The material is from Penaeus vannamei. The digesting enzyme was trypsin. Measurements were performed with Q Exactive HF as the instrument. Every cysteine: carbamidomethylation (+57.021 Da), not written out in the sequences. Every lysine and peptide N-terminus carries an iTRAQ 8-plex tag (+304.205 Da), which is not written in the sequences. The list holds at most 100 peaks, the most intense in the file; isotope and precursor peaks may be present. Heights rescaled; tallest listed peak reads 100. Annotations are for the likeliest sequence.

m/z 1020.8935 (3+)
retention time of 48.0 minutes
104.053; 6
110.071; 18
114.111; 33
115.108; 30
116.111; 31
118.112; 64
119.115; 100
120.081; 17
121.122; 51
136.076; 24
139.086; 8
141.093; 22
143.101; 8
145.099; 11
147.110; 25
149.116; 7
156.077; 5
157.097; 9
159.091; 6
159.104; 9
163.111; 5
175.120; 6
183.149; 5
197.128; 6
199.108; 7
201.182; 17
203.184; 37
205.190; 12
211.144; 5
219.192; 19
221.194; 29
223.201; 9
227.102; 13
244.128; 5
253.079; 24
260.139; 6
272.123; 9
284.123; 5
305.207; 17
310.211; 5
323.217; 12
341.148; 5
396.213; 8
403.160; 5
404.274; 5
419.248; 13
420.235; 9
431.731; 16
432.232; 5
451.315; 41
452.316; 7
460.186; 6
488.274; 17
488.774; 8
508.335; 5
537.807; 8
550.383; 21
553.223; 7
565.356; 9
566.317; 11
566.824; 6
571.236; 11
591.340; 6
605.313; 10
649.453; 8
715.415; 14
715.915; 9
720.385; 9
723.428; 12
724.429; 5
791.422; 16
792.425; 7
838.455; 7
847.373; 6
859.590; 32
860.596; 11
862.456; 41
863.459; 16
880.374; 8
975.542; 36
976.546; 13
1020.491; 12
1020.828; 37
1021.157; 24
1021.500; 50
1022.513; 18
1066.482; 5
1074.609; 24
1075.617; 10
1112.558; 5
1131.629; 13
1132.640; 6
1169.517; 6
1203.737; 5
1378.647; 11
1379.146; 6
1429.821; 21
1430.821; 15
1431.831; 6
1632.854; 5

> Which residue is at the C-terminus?
Lysine, written K.

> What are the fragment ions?
104.053,imm. M
114.111,tag reporter
115.108,tag reporter
116.111,tag reporter
118.112,tag reporter
119.115,tag reporter
121.122,tag reporter
272.123,internal AEA
284.123,internal PEG
310.211,internal PLV
341.148,internal PEGG
451.315,y1
452.316,y1 isotope
550.383,y2
571.236,internal PEGGTE
591.340,b3
649.453,y3
715.415,y11++
715.915,y11++ isotope
720.385,b4
791.422,b5
792.425,b5 isotope
859.590,y5
860.596,y5 isotope
862.456,b6
863.459,b6 isotope
975.542,b7
976.546,b7 isotope
1074.609,b8
1075.617,b8 isotope
1131.629,b9
1132.640,b9 isotope
1203.737,y9
1429.821,y11
1430.821,y11 isotope
1431.831,y11 2nd isotope

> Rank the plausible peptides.
SQAEAAIVGMNGVVPEGGTEPLVVK 0.99

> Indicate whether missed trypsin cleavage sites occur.
Missed cleavages: none.

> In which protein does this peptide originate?
Sex-lethal variant 3 (Sxl, A0A2U7QNW1), residues 175 to 199 (not unique: other genes encoding it, 1).